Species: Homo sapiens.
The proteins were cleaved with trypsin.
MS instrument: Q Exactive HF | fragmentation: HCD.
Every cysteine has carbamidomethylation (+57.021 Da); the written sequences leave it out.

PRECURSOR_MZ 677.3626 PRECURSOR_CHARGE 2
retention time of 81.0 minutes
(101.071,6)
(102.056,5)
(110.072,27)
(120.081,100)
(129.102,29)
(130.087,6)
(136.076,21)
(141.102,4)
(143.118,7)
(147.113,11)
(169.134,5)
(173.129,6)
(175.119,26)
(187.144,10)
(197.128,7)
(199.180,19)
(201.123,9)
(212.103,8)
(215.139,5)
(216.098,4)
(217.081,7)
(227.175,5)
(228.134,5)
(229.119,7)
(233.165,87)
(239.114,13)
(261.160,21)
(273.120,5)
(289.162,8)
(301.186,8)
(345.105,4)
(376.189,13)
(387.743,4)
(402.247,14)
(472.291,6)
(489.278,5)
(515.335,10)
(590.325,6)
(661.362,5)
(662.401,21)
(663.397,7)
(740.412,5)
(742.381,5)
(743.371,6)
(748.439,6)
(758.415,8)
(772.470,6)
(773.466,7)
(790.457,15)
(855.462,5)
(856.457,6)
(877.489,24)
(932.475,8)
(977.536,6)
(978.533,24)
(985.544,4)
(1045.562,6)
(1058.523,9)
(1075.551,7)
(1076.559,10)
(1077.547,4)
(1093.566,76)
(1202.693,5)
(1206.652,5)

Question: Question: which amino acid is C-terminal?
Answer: Arginine, symbol R.

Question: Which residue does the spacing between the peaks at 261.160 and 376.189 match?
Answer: Measured gap 115.029 versus residue mass 115.027: a match to aspartate (D).

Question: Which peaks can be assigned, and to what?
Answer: 175.119 y1+, 289.162 y2+, 402.247 y3+, 515.335 y4+, 662.401 y5+, 790.457 y6+, 877.489 y7+, 978.533 y8+, 1093.566 y9+, 1206.652 y10+, 261.160 b2+, 376.189 b3+, 1075.551 y9-H2O+, 233.165 a2+, 199.180 IL-CO internal, 201.123 ID-CO internal, 216.098 SQ internal, 217.081 DT internal, 227.175 IL internal, 228.134 LN internal, 229.119 ID internal, 101.071 immonium Q, 120.081 immonium F

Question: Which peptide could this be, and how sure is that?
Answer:
1. FIDTSQFILNR (0.99)

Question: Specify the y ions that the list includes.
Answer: y1, y2, y3, y4, y5, y6, y7, y8, y9 and y10.

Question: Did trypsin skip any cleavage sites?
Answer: Zero.

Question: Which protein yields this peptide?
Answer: Mitochondrial import inner membrane translocase subunit Tim8 A (TIMM8A, O60220), residues 70 to 80.

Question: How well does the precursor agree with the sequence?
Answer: theoretical_mz=677.3617; error=+1.3 ppm.